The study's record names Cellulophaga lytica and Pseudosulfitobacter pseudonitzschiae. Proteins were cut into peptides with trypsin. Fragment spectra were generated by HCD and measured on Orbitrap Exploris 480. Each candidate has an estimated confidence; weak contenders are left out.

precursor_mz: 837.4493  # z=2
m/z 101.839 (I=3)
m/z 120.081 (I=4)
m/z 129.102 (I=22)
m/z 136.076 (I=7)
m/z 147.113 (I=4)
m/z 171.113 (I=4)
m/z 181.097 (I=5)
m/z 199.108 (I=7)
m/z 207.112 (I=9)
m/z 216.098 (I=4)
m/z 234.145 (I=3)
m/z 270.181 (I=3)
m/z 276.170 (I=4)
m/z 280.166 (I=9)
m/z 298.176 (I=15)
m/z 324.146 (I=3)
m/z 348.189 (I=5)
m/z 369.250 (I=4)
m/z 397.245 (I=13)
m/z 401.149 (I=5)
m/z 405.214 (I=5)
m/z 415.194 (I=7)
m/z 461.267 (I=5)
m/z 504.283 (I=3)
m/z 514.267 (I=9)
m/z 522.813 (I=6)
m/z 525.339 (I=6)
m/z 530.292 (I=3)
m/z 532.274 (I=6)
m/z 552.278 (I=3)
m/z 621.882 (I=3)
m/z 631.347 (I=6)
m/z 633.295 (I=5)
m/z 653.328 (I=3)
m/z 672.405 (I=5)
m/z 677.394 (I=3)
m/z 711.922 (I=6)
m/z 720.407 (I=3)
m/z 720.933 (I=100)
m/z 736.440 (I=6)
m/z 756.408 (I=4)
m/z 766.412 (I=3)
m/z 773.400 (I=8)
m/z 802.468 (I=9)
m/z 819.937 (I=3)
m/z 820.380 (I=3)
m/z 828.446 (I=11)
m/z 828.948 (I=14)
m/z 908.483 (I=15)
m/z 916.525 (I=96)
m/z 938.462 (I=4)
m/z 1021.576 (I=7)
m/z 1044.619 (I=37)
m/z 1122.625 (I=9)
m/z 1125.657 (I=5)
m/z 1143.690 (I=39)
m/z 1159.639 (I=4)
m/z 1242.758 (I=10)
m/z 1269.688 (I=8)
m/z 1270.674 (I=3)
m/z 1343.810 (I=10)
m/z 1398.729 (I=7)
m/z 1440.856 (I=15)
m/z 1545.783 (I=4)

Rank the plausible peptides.
- KFEFTIGDFKLNSK - secure

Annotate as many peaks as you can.
147.113 (y1), 234.145 (y2), 348.189 (y3), 461.267 (y4), 736.440 (y6), 908.483 (y8), 1021.576 (y9), 1122.625 (y10), 1269.688 (y11), 1398.729 (y12), 1545.783 (y13), 773.400 (y13(2+)), 276.170 (b2), 405.214 (b3), 552.278 (b4), 653.328 (b5), 766.412 (b6), 938.462 (b8), 129.102 (y1-H2O), 828.446 (p-H2O(2+)), 828.948 (p-NH3(2+)), 504.283 (int(DFKL)), 120.081 (immonium F)
Probable second peptide in the scan: AYPTVVKPVFEVIGR, charge 2, m/z 837.99; its peaks: 532.274 (b5), 631.347 (b6), 720.407 (y6), 916.525 (y8), 1044.619 (y9), 1143.690 (y10), 1242.758 (y11), 1343.810 (y12), 1440.856 (y13)